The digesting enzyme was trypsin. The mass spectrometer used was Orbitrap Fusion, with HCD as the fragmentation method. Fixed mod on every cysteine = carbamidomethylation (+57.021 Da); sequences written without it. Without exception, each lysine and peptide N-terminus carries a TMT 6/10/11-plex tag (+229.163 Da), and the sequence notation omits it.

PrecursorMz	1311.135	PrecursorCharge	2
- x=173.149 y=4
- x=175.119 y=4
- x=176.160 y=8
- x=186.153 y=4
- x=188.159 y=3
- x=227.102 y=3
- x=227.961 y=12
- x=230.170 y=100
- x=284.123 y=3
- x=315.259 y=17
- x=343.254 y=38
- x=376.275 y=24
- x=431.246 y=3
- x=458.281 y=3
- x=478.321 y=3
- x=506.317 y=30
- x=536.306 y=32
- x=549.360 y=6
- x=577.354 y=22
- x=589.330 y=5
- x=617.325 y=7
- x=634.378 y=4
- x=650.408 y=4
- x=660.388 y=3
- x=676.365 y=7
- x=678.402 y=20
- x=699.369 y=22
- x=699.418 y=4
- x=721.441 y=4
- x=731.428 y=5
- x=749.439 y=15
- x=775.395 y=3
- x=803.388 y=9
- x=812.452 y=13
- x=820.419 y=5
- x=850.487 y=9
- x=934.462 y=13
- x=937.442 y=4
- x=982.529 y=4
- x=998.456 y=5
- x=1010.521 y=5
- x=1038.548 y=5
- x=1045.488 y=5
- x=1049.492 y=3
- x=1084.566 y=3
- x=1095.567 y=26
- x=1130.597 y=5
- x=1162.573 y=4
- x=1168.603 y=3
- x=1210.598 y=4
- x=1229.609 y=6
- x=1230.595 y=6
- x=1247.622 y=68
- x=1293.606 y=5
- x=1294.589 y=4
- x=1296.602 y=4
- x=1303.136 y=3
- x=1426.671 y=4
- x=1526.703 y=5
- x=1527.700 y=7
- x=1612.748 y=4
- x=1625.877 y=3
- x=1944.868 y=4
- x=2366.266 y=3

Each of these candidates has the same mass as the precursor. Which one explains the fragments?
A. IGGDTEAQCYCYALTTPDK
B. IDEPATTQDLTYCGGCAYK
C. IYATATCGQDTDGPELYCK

Answer: C
Ion types: b and y; matched: 2 for A, 3 for B and 16 for C.

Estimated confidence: high, 99%
Identified fragments: 376.28 y1; 536.31 y2; 699.37 y3; 812.45 y4; 1038.55 y6; 1095.57 y7; 1210.60 y8; 1426.67 y10; 343.25 b1; 506.32 b2; 577.35 b3; 678.40 b4; 749.44 b5; 850.49 b6; 1010.52 b7; 1526.70 b12; 660.39 b4-H2O; 731.43 b5-H2O; 1293.61 b10-NH3; 315.26 a1; 478.32 a2; 549.36 a3; 650.41 a4; 721.44 a5; 227.10 internal PE; 284.12 internal GPE; 230.17 cleaved tag; 1527.70 b12 M+1